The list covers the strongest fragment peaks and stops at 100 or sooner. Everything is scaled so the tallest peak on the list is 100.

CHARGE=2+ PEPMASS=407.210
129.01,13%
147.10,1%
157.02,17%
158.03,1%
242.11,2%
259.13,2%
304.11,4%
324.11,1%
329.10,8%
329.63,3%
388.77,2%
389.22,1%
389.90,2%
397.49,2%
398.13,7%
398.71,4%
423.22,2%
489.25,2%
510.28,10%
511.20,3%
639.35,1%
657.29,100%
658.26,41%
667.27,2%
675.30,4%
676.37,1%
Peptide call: GVFSFEK
Conf.: 95%
Next best: none
Mods: none; Elemental formula: C39H56N8O11; Calculated monoisotopic mass: 812.4069 Da; Matched intensity: 88%; Backbone bonds with an ion: 4 of 6; From protein: General transcription and DNA repair factor IIH helicase subunit XPD/RAD3 (RAD3, P06839); Residues: 174-180; Precursor neutral mass: 812.405 Da; Stretches of unproven order: G1-V2, F5-E6
Peak annotations: 147.10 y1 | 423.22 y3 | 510.28 y4 | 657.29 y5 | 329.10 y5(2+) | 157.02 b2 | 304.11 b3 | 667.27 b6 | 129.01 a2 or y1-H2O | 398.13 parent-H2O(2+) | 511.20 y4 iso1 | 658.26 y5 iso1

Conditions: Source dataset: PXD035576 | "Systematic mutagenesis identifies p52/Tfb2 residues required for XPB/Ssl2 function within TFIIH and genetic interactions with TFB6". In terms of species, the sample is from Saccharomyces cerevisiae. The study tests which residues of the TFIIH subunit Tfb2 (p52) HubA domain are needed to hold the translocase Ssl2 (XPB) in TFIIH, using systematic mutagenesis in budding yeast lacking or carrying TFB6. Sample details: material: Rad3-protein A immunoprecipitate (TFIIH) from whole-cell extract; medium: CSM minus leucine; extract: IgG pull-down, TEV elution, trypsin digest. Digestion: trypsin. The measurements were made on Orbitrap Eclipse. Low-resolution MS/MS; allow 0.5 m/z on fragment masses.